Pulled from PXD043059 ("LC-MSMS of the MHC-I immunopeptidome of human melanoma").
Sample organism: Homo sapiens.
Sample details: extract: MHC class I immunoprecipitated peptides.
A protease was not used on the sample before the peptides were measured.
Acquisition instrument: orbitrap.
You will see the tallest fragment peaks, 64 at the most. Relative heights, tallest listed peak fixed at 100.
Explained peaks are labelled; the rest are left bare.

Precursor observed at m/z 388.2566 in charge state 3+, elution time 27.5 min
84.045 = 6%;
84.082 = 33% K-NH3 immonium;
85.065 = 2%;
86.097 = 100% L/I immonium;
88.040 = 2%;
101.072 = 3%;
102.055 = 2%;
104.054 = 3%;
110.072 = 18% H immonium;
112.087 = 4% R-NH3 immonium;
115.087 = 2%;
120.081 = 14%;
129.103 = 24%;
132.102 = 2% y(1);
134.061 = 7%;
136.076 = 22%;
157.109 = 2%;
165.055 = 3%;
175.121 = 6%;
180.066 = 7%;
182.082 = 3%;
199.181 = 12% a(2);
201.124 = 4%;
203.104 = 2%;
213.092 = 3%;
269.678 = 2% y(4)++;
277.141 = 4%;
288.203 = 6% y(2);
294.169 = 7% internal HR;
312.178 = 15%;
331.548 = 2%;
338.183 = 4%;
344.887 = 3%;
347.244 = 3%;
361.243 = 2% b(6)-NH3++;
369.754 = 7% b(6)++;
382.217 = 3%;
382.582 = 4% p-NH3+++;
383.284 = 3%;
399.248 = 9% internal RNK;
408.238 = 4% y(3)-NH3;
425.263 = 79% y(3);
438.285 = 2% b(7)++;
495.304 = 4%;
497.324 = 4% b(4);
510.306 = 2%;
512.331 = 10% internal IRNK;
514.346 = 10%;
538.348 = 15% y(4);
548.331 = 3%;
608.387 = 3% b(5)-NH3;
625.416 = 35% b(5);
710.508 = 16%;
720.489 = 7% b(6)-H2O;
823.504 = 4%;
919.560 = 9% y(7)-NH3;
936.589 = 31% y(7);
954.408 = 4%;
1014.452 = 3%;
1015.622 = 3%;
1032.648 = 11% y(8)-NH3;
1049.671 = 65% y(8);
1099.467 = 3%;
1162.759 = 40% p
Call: LIRNKIHRL
Est. probability: 99%
Next best: none close
Modified residues: none | Formula: C52H95N19O11 | Explained intensity: 72% | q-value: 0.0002 | Protein: 5'-AMP-activated protein kinase subunit gamma-1 (PRKAG1, P54619) | Protein positions: 145-153 | Species: Homo sapiens | Measured neutral mass: 1161.748 Da | Order taken from the database: R3-N4